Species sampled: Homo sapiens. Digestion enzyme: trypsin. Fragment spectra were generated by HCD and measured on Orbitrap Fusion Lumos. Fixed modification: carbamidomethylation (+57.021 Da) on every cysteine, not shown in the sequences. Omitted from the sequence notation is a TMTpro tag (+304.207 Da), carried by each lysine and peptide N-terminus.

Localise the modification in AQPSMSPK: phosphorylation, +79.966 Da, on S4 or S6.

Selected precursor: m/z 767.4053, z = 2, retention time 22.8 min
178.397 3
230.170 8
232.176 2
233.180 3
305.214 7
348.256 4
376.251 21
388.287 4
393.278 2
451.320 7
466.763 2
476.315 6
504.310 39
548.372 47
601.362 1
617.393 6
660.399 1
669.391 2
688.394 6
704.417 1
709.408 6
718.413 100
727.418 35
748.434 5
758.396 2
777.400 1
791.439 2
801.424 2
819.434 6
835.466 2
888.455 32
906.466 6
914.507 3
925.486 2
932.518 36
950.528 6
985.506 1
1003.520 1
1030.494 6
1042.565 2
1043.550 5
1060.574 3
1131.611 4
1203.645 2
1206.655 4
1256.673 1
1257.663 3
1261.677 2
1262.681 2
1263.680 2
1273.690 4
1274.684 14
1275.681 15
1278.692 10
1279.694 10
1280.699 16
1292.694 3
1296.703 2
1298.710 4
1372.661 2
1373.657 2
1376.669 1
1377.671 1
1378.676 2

Site assignment: S6 (AQPSMS[+79.9663]PK). b4 at 688.394 and b5 at 819.434 can be explained by S6 but not by S4.

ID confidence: very high
Ions assigned: {"whole tag": 305.21, "a1": 348.26, "b1": 376.25, "y1": 451.32, "y6-H3PO4^2+": 466.76, "a2": 476.32, "b2": 504.31, "y2": 548.37, "b3": 601.36, "y3-H3PO4": 617.39, "a4": 660.40, "b4": 688.39, "precursor-H3PO4^2+": 718.41, "y4-H3PO4": 748.43, "precursor-H2O^2+": 758.40, "a5": 791.44, "b5-H2O": 801.42, "b5": 819.43, "y5-H3PO4": 835.47, "b6-H3PO4": 888.46, "y6-H3PO4": 932.52, "b7-H3PO4": 985.51, "y6": 1030.49, "y7-H3PO4": 1060.57}